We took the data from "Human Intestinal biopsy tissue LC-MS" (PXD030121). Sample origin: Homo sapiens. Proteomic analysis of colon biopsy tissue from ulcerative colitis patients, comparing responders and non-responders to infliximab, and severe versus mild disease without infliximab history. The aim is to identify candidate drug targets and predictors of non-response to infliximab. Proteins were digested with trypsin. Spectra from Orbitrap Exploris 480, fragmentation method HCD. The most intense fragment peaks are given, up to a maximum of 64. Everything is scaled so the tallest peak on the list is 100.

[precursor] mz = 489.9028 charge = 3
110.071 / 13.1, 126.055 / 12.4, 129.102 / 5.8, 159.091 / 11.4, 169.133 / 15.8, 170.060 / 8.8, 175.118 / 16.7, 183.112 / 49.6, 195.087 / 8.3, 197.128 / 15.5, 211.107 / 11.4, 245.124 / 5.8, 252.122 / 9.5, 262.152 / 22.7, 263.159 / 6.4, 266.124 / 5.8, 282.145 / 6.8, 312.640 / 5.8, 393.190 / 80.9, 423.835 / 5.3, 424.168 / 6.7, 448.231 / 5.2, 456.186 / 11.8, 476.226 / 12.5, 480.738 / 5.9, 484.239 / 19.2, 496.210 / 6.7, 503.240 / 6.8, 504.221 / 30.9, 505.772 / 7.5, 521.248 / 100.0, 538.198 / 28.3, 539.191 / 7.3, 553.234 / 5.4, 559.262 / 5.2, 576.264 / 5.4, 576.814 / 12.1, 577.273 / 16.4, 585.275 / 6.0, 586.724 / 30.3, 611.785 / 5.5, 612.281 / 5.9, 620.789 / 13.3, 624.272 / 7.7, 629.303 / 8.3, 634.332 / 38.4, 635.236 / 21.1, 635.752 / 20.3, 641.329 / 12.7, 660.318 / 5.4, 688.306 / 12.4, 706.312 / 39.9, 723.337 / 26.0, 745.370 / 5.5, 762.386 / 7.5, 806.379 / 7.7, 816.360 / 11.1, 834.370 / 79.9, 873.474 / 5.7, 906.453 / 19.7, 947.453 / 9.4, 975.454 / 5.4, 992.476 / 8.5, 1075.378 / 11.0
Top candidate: (pyro)-EVAGHTEQLQMSR
Posterior probability: 0.75
Ions assigned: 110.071 [H immonium], 175.118 [y1], 183.112 [a2], 195.087 [GH internal], 211.107 [b2], 245.124 [y2-NH3], 252.122 [y4-H2O^2], 262.152 [y2], 266.124 [AGH internal], 282.145 [b3], 393.190 [y3], 448.231 [a5], 476.226 [b5], 496.210 [HTEQ internal], 503.240 [y4-H2O], 504.221 [y4-NH3], 521.248 [y4], 559.262 [b6-H2O], 577.273 [b6], 585.275 [y10-NH3^2], 620.789 [y11-NH3^2], 629.303 [y11^2], 634.332 [y5], 688.306 [b7-H2O], 706.312 [b7], 745.370 [y6-NH3], 762.386 [y6], 806.379 [a8], 816.360 [b8-H2O], 834.370 [b8], 947.453 [b9], 975.454 [y8-NH3], 992.476 [y8]